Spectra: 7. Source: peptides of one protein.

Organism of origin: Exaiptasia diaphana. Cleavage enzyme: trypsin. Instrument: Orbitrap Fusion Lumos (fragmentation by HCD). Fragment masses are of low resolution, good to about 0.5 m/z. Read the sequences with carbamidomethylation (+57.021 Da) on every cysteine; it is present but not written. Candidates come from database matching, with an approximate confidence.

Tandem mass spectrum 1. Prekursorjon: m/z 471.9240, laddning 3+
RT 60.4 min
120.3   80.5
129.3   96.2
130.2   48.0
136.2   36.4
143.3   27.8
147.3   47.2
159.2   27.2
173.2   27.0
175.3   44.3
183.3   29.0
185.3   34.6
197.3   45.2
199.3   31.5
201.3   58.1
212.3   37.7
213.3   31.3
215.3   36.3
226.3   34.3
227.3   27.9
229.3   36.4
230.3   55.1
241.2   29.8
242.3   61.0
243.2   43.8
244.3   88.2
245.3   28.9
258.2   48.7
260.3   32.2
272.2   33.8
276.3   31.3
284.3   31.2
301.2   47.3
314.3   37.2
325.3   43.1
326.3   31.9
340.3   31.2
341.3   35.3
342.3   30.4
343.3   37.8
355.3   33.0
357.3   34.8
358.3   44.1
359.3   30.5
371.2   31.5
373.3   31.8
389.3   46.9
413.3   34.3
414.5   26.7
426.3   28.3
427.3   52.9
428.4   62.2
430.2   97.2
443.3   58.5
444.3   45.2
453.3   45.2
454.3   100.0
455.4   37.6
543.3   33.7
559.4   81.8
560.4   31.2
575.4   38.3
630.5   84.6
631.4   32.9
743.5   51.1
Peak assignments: 147.3 -> y1 +K, 276.3 -> y2 +E, 389.3 -> y3 +L, 559.4 -> y5 +GL, 630.5 -> y6 +A, 743.5 -> y7 +L, 230.3 -> b2 +ND, 301.2 -> b3 +A, 430.2 -> b4 +E, 543.3 -> b5 +I, 428.4 -> b8^2+ +QLA, 560.4 -> y5 isotope, 631.4 -> y6 isotope
Peptide matches: {"NDAEIQLAGLLEK": "almost certain, 99%"}

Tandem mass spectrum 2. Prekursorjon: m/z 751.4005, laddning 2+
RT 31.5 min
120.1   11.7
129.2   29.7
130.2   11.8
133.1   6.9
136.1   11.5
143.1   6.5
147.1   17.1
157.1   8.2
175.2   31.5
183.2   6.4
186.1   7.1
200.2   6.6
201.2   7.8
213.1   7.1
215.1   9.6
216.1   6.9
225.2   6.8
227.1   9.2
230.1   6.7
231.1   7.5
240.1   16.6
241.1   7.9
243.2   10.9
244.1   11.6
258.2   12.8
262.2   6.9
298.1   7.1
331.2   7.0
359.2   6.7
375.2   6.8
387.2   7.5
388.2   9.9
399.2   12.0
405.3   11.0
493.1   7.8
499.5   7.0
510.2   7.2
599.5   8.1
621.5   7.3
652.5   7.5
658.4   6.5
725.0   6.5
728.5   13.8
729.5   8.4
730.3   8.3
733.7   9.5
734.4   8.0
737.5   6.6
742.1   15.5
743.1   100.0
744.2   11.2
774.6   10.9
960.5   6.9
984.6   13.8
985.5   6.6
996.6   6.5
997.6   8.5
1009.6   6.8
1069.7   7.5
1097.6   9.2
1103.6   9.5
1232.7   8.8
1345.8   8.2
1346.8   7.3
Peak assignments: 175.2 -> y1 +R, 405.3 -> y3 +TE, 774.6 -> y6 +QQI, 1103.6 -> y9 +SLE, 1232.7 -> y10 +E, 1345.8 -> y11 +I, 399.2 -> b3 +RIE, 599.5 -> b5 +SL, 728.5 -> b6 +E, 984.6 -> b8 +QQ, 1097.6 -> b9 +I, 157.1 -> y1-H2O, 387.2 -> y3-H2O, 388.2 -> y3-NH3, 129.2 -> a1, 1069.7 -> a9, 729.5 -> b6 isotope, 985.5 -> b8 isotope, 1346.8 -> y11 isotope
Peptide matches: {"RIESLEQQITER": "almost certain, 99%"}

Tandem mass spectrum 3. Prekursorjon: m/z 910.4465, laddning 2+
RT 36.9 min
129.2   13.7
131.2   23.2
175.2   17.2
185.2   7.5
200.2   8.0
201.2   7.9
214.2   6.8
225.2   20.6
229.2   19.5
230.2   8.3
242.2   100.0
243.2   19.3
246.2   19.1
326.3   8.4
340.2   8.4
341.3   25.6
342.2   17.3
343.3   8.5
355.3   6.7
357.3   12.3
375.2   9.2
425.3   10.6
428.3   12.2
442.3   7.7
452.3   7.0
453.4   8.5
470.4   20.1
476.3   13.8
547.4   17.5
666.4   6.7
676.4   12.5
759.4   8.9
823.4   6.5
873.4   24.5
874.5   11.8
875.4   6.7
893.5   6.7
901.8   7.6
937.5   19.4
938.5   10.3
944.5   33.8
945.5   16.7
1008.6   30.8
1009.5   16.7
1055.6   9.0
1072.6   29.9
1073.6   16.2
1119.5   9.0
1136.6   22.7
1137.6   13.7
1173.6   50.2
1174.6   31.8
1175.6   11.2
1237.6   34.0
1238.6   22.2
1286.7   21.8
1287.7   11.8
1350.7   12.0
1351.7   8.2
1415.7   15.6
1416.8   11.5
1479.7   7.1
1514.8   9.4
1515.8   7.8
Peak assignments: 175.2 -> y1 +R, 246.2 -> y2 +A, 375.2 -> y3 +E, 476.3 -> y4 +T, 547.4 -> y5 +A, 676.4 -> y6 +E, 823.4 -> y7 +M[Oxidation], 937.5 -> y8 +N, 1008.6 -> y9 +A, 1136.6 -> y10 +Q, 1237.6 -> y11 +T, 1350.7 -> y12 +L, 1479.7 -> y13 +E, 242.2 -> b2 +LQ, 341.3 -> b3 +V, 470.4 -> b4 +E, 229.2 -> y2-NH3, 357.3 -> y3-H2O, 1119.5 -> y10-NH3, 225.2 -> b2-NH3, 452.3 -> b4-H2O, 453.4 -> b4-NH3, 666.4 -> b6-H2O, 214.2 -> a2, 442.3 -> a4, 901.8 -> p-H2O^2+, 938.5 -> y8 isotope, 1009.5 -> y9 isotope, 1137.6 -> y10 isotope, 1238.6 -> y11 isotope, 1351.7 -> y12 isotope
Peptide matches: {"LQVELTQANM[Oxidation]EATEAR": "almost certain, 99%"}

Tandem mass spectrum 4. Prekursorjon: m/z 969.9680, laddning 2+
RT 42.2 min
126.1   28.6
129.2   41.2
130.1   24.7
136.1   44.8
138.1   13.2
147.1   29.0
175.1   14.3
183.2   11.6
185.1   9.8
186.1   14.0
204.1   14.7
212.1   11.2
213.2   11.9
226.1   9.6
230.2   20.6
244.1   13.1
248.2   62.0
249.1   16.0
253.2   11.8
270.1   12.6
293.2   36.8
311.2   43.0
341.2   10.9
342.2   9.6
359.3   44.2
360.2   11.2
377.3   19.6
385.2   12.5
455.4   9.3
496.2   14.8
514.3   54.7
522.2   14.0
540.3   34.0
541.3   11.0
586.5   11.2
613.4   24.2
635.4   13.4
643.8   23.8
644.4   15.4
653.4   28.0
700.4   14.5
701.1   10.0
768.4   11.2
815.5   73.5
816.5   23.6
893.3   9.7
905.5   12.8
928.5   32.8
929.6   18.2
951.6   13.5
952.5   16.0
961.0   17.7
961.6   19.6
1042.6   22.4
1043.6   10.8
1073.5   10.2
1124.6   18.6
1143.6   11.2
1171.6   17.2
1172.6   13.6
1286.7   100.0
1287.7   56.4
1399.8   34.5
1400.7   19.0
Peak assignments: 147.1 -> y1 +K, 248.2 -> y2 +T, 377.3 -> y3 +E, 540.3 -> y4 +Y, 653.4 -> y5 +L, 768.4 -> y6 +D, 1124.6 -> y9 +LNE, 270.1 -> b2 +LR, 385.2 -> b3 +D, 514.3 -> b4 +E, 613.4 -> b5 +V, 700.4 -> b6 +S, 815.5 -> b7 +D, 928.5 -> b8 +L, 1042.6 -> b9 +N, 1171.6 -> b10 +E, 586.5 -> b10^2+, 1286.7 -> b11 +D, 643.8 -> b11^2+, 1399.8 -> b12 +L, 129.2 -> y1-H2O, 230.2 -> y2-H2O, 359.3 -> y3-H2O, 635.4 -> y5-H2O, 253.2 -> b2-NH3, 961.0 -> p-H2O^2+, 136.1 -> imm Y, 541.3 -> y4 isotope, 816.5 -> b7 isotope, 929.6 -> b8 isotope, 1043.6 -> b9 isotope, 1172.6 -> b10 isotope, 1287.7 -> b11 isotope, 1400.7 -> b12 isotope
Peptide matches: {"LRDEVSDLNEDLYETK": "almost certain, 99%"}

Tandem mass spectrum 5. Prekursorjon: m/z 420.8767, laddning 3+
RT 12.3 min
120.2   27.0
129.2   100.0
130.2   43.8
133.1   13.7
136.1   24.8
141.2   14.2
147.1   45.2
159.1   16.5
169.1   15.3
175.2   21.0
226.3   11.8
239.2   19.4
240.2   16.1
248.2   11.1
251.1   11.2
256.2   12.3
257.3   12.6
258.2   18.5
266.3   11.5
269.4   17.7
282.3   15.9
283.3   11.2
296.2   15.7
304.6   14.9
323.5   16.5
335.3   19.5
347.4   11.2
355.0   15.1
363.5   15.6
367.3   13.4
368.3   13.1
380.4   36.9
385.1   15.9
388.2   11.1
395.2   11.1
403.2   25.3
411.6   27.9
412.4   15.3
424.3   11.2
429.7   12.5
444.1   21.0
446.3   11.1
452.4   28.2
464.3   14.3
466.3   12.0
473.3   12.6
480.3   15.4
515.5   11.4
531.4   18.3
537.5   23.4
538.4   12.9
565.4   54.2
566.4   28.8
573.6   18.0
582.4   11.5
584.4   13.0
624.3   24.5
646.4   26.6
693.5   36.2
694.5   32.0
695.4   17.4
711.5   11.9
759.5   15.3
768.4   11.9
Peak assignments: 175.2 -> y1 +R, 531.4 -> y4 +KNN, 646.4 -> y5 +D, 759.5 -> y6 +I, 380.4 -> y6^2+, 473.3 -> y8^2+ +SV, 169.1 -> b2-H2O, 159.1 -> a2, 403.2 -> y3 or b4
Peptide matches: {"EGESVIDKNNR": "almost certain, 99%"}

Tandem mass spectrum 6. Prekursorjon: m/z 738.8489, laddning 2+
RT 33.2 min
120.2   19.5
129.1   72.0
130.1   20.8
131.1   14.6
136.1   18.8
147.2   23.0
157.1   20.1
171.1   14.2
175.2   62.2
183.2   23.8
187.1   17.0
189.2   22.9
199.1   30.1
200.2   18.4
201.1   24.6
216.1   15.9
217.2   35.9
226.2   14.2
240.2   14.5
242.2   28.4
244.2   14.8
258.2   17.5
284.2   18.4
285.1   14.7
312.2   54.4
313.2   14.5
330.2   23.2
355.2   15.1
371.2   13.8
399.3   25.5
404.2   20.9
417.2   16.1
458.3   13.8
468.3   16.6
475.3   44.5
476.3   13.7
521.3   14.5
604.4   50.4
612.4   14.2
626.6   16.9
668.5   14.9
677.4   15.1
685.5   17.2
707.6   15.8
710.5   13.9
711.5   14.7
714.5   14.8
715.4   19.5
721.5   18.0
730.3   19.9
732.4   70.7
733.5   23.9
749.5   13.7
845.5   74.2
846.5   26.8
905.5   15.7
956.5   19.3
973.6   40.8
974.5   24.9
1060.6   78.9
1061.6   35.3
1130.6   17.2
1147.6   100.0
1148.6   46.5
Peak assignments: 175.2 -> y1 +R, 404.2 -> y3 +ND, 475.3 -> y4 +A, 604.4 -> y5 +E, 732.4 -> y6 +Q, 845.5 -> y7 +L, 973.6 -> y8 +Q, 1060.6 -> y9 +S, 1147.6 -> y10 +S, 217.2 -> b2 +DT, 330.2 -> b3 +L, 417.2 -> b4 +S, 956.5 -> y8-NH3, 1130.6 -> y10-NH3, 199.1 -> b2-H2O, 312.2 -> b3-H2O, 399.3 -> b4-H2O, 189.2 -> a2, 733.5 -> y6 isotope, 846.5 -> y7 isotope, 974.5 -> y8 isotope, 1061.6 -> y9 isotope, 1148.6 -> y10 isotope
Peptide matches: {"DTLSSQLQEANDR": "almost certain, 99%"}

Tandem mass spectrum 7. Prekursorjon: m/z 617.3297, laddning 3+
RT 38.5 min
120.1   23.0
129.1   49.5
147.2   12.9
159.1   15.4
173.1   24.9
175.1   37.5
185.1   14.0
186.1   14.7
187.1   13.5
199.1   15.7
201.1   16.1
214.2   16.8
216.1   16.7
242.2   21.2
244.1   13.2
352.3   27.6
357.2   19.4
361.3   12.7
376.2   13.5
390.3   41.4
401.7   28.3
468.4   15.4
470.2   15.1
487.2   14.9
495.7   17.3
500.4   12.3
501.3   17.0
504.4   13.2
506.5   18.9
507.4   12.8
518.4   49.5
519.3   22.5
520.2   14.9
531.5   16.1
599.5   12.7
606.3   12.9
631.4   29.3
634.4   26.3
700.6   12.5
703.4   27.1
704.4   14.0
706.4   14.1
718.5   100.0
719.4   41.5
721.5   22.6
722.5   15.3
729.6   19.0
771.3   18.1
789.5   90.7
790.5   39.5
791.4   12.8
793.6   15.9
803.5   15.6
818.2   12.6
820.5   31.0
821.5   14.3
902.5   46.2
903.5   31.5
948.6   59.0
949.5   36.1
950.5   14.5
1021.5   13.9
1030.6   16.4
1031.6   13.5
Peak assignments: 175.1 -> y1 +R, 390.3 -> y3 +SQ, 518.4 -> y4 +Q, 631.4 -> y5 +L, 718.5 -> y6 +S, 789.5 -> y7 +A, 902.5 -> y8 +L, 1030.6 -> y9 +Q, 634.4 -> b5, 721.5 -> b6 +S, 361.3 -> b6^2+, 820.5 -> b7 +V, 948.6 -> b8 +Q, 531.5 -> b9^2+ +L, 501.3 -> y4-NH3, 703.4 -> b6-H2O, 519.3 -> y4 isotope, 719.4 -> y6 isotope, 790.5 -> y7 isotope, 821.5 -> b7 isotope, 903.5 -> y8 isotope, 949.5 -> b8 isotope, 1031.6 -> y9 isotope
Peptide matches: {"KYENVSVQLASLQSQR": "almost certain, 99%"}

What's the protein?
Uncharacterized protein (A0A913XQA7).